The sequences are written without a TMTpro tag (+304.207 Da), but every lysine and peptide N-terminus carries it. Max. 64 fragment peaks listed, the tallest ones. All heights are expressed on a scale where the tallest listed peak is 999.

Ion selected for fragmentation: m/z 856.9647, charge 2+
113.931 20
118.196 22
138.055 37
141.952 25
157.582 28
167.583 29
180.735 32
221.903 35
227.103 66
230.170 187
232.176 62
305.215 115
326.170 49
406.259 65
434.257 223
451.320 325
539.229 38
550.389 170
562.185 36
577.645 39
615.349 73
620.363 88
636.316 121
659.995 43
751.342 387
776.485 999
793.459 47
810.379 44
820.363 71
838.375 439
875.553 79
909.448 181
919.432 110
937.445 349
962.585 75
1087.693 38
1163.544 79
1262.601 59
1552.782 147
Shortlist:
1) ESN(deam)DSVPEVK, almost certain, 98%
Formula: C61[13C]14H123N13[15N]4O27
Calculated mass: 1711.9125 Da
Intensity explained: 80%
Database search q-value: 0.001
Protein: Hydroxysteroid dehydrogenase-like protein 2 (Hsdl2, Q2TPA8)
Protein positions: 286-295
Species: Mus musculus
Neutral mass: 1711.915 Da
Order not fixed by the main ion series: S2-N3, P7-E8
Fragment annotation: 227.103 int. PE, 305.215 intact tag, 326.170 int. VPE, 406.259 a1, 434.257 b1, 451.320 y1, 550.389 y2, 636.316 b3, 751.342 b4, 776.485 y4, 810.379 a5, 820.363 b5-H2O, 838.375 b5, 875.553 y5, 909.448 a6, 919.432 b6-H2O, 937.445 b6, 962.585 y6, 1163.544 b8, 1262.601 b9

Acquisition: Taxonomy: Mus musculus. Sample details: strain: C57BL/6J; genotype: wild type; mixed in run: ages 6, 15, 24 and 30 months. The proteins underwent trypsin digestion. Instrument | Orbitrap Fusion Lumos.